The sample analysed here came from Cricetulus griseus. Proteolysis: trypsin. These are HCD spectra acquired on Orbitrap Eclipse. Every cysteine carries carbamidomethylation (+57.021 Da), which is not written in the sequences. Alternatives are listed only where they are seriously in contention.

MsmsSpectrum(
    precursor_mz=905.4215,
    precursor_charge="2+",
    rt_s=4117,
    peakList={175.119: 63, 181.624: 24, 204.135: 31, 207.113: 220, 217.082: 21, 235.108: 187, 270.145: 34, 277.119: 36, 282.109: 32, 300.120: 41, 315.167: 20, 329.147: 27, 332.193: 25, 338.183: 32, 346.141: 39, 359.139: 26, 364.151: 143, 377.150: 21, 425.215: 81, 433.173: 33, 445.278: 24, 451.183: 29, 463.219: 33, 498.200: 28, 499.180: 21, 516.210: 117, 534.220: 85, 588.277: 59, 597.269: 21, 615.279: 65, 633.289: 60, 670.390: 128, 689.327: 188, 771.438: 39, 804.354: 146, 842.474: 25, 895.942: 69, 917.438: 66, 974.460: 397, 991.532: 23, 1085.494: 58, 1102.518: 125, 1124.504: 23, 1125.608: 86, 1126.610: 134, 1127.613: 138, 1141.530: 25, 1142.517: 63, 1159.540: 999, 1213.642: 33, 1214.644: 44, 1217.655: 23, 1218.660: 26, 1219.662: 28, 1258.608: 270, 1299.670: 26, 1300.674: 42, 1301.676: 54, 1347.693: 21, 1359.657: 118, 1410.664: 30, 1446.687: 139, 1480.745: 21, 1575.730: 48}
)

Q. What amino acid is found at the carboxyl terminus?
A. Arginine (R).

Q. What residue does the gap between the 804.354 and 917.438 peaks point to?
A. The spacing comes out at 113.084. That corresponds to leucine or isoleucine (L/I), residue mass 113.084.

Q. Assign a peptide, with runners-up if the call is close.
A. SFESTVGQGLDTYSYR
Confidence in the match: secure, 99%

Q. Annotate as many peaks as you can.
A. y1 (175.119), a2 (207.113), internal ES (217.082), b2 (235.108), internal FE (277.119), y2 (338.183), b3-H2O (346.141), b3 (364.151), y3 (425.215), b4-H2O (433.173), b4 (451.183), b5-H2O (534.220), y4 (588.277), b6-H2O (633.289), y5 (689.327), y6 (804.354), y7 (917.438), y8 (974.460), y9-NH3 (1085.494), y9 (1102.518), y10-H2O (1141.530), y10-NH3 (1142.517), y10 (1159.540), y11 (1258.608), y12 (1359.657), y13 (1446.687), y14 (1575.730)

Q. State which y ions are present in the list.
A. y1, y2, y3, y4, y5, y6, y7, y8, y9, y10, y11, y12, y13 and y14.

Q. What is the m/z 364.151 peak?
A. The signal at m/z 364.151 corresponds to b3, namely the first 3 residues (SFE), charge 1+.

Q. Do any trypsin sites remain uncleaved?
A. Missed sites: 0.

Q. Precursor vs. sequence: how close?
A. From the calculated m/z, 905.4181, an error of +3.7 ppm follows.